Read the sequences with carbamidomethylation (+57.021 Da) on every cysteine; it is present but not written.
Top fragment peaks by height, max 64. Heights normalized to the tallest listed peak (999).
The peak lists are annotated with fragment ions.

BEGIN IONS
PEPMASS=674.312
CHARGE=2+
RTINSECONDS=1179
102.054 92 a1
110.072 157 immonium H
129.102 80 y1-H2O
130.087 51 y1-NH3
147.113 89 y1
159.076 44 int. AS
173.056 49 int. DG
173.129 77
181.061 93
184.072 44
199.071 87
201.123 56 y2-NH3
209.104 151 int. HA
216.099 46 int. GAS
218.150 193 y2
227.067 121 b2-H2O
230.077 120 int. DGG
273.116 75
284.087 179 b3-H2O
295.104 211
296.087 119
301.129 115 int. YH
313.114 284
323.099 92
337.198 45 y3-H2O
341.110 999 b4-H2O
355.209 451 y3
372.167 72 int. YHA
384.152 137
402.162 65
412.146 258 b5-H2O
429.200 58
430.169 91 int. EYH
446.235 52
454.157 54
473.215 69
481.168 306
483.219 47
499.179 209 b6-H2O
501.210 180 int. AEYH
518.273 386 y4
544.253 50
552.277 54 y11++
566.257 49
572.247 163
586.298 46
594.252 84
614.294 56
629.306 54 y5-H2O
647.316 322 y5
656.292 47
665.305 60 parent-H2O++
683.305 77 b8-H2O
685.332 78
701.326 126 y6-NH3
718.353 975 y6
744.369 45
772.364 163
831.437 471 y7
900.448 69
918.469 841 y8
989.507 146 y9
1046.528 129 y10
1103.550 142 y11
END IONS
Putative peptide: EDGGASLAEYHAK
ID confidence: 0.99
Chemical formula: C57H86N16O22; Theoretical neutral mass: 1346.6103 Da; Matched intensity: 74%; Backbone bonds with an ion: 11 of 12; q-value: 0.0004; Protein match: Apolipoprotein A-I (APOA1, A0A452S0P0); Position in protein: 206-218; Precursor neutral mass: 1346.609 Da

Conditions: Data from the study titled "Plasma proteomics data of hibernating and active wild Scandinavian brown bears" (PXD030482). The biological material was derived from Ursus arctos arctos. Recorded for this sample: material: blood plasma (EDTA); extract: 50K MWCO filter permeate. The protein sample was treated with trypsin for digestion. Precursors were fragmented using HCD; instrument: Q Exactive HF.